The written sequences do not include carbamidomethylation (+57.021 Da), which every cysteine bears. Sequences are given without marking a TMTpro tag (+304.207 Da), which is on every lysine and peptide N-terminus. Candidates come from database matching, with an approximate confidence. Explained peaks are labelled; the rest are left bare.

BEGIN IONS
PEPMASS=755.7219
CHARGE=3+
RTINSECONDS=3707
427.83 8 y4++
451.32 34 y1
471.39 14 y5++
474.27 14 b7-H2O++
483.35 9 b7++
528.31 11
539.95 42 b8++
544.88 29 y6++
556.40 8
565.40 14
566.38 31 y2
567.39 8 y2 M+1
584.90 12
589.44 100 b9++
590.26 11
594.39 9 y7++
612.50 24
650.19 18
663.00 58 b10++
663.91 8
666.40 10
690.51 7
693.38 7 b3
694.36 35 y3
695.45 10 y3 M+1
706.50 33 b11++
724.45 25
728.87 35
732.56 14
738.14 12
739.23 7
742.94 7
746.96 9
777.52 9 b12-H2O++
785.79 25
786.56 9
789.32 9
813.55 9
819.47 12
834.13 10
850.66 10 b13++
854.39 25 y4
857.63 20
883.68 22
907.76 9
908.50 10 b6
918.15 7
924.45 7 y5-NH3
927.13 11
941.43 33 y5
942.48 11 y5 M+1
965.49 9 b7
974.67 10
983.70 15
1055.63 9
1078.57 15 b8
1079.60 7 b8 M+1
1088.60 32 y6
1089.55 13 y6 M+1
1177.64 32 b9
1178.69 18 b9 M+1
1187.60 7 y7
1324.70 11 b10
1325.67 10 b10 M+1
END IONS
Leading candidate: VCEAGSGLVFSCQDK
Confidence in the match: 0.99
Alternative assignments: none
Elemental formula: C84[13C]14H159N21[15N]4O31S2; Precursor error: +0.5 ppm; Share of listed intensity explained: 63%; Bonds covered: 10 of 14; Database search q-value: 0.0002; Taxon: Homo sapiens; Observed mass: 2264.144 Da; Order not shown by the fragments: V1-E3, A4-S6

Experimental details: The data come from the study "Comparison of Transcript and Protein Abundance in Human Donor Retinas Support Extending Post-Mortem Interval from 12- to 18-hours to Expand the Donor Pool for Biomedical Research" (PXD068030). Species of origin: Homo sapiens. Experimental condition: material: retina (macular punch inferior to fovea); mixed in multiplex: post-mortem interval 12 h and 18 h, 7 donors; fraction: high pH fraction 24% acetonitrile. The enzyme used for digestion was trypsin. The spectra come from Orbitrap Eclipse, and fragmentation was by CID. The fragment scans are low resolution (about ±0.5 m/z).